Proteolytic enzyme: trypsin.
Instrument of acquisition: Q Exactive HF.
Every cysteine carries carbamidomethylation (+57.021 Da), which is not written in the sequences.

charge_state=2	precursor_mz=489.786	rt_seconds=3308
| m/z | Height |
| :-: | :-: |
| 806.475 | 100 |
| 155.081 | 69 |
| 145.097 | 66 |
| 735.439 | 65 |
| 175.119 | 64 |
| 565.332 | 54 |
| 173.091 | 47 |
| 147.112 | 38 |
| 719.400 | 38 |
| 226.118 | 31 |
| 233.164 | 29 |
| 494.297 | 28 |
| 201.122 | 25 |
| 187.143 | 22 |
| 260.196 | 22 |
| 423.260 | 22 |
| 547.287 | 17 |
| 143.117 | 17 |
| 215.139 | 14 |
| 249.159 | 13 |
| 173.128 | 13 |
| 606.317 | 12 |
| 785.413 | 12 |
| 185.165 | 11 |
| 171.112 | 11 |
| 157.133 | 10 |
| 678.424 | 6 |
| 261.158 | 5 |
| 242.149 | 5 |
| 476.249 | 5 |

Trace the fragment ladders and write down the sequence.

For precursor m/z 489.786 and charge 2+: neutral mass 977.557 Da.

y ions in order from the C-terminus, measured from water plus a proton (19.018):
y1 147.112: +128.094 = K
y2 260.196: +113.084 = L/I
y3 423.260: +163.064 = Y
y4 494.297: +71.037 = A
y5 565.332: +71.035 = A
y7 735.439: +170.107 = a gap that fits A + V, or G + L/I (order open)
y8 806.475: +71.036 = A
Difference between MH+ and the last y ion: 172.09 = a gap that fits A + T (order open)

From these steps alone: [172.09]A[170.107]AAYLK. Read L as L or I.

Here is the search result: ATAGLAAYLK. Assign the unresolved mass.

172.09 Da is AT, whose residues add up to 172.085.
170.107 Da is GL, whose residues add up to 170.106.
Peptide mass: 977.555 Da (calculated).

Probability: 99%
Peak annotations:
internal GL-CO 143.117
a2 145.097
y1 147.112
b2-H2O 155.081
internal GL 171.112
b2 173.091
b3-H2O 226.118
internal AGL 242.149
y2 260.196
y3 423.260
y4 494.297
y5 565.332
y7 735.439
y8 806.475